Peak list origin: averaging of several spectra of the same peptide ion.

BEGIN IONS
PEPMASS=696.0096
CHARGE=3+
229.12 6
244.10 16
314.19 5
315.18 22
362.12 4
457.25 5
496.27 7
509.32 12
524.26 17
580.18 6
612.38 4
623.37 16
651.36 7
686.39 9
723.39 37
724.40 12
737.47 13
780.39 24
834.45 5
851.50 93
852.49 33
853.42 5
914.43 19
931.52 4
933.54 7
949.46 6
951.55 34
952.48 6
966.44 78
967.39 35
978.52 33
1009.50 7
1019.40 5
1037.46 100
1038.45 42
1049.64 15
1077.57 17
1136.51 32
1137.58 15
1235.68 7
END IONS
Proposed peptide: [Acetyl]-SEQHAQGADAVVDLNNEL[Label:13C(6)]K, probability 99%
Modified residues: acetylation on the N-terminus and a heavy SILAC label on L18 | Intensity explained: 80% | Bond coverage: 11 of 18 | From protein: Lysine--tRNA ligase (lysS, P0A8N3) | Location: 2-20 | Taxon: Escherichia coli | Order not fixed by the main ion series: Q3-H4, A5-Q6, A8-D9, D13-L14, N16-K19
Peak annotations:
| m/z | ion |
|---|---|
| 362.12 | b6++ |
| 496.27 | a4 |
| 509.32 | y4 |
| 524.26 | b4 |
| 623.37 | y5 |
| 723.39 | b6 |
| 724.40 | b6 13C |
| 737.47 | y14-H2O++ |
| 780.39 | b7 |
| 851.50 | y7 |
| 852.49 | y7 13C |
| 914.43 | y17++ |
| 933.54 | y8-NH3 |
| 949.46 | b9-NH3 |
| 966.44 | b9 |
| 967.39 | b9 13C |
| 978.52 | y18++ |
| 1019.40 | b10-H2O |
| 1037.46 | b10 |
| 1038.45 | b10 13C |
| 1049.64 | y9 |
| 1136.51 | b11 |
| 1137.58 | b11 13C |

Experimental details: The sample derives from Escherichia coli. Ions fragmented via HCD. The fragment scans are low resolution (about ±0.5 m/z).